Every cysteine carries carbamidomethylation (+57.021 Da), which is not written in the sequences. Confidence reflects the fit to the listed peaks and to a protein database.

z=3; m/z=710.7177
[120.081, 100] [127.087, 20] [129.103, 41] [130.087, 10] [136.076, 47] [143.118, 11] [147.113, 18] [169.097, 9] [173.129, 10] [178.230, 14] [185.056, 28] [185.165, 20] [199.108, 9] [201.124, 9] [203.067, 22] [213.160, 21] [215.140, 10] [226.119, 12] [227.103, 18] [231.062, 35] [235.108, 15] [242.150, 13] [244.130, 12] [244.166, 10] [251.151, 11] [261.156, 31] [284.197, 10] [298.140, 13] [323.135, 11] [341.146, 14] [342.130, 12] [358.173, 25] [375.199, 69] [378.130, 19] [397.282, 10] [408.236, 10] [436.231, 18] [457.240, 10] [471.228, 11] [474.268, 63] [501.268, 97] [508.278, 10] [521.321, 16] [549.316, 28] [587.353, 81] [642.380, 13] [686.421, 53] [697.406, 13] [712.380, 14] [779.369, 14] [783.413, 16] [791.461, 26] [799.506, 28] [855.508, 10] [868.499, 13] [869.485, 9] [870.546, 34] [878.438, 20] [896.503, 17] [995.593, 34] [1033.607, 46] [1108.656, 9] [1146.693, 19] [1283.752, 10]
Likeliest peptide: DDFK(+43.01)GLQHLYALVLVNNK (prob. 90%)
Modifications: carbamylation on K4; Calculated monoisotopic mass: 2129.1269 Da; Precursor mass error: +2.0 ppm; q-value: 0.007; Precursor neutral mass: 2129.131 Da; Residues whose order the peaks leave open: G5-Q7
Marked peaks: 120.081 [imm. F] | 129.103 [y1-H2O] | 130.087 [y1-NH3] | 136.076 [imm. Y] | 147.113 [y1] | 185.165 [internal LV-CO] | 203.067 [a2] | 213.160 [internal LV] | 231.062 [b2] | 235.108 [internal YA] | 242.150 [internal LQ] | 244.130 [y2-NH3] | 251.151 [internal HL] | 261.156 [y2] | 284.197 [internal ALV] | 358.173 [y3-NH3] | 375.199 [y3] | 378.130 [b3] | 397.282 [internal ALVL] | 436.231 [internal GLQH] | 457.240 [y4-NH3] | 474.268 [y4] | 587.353 [y5] | 642.380 [y11 2+] | 686.421 [y6] | 791.461 [y14 2+] | 799.506 [y7] | 868.499 [y15-NH3 2+] | 870.546 [y8] | 1033.607 [y9] | 1146.693 [y10] | 1283.752 [y11]

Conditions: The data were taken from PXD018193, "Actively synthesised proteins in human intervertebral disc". organism=Homo sapiens. Sample details: material: nucleus pulposus; clinical group: adolescent idiopathic scoliosis (young, non-degenerated); treatment: ex vivo explant culture with heavy arginine and lysine in hypoxia (1% oxygen); time: 7 days; medium: arginine- and lysine-free alpha-MEM with 10% dialysed FBS, Arg6 and Lys4. Cleavage enzyme: trypsin. The fragmentation method was HCD, and the measurements were made on Orbitrap Fusion Lumos.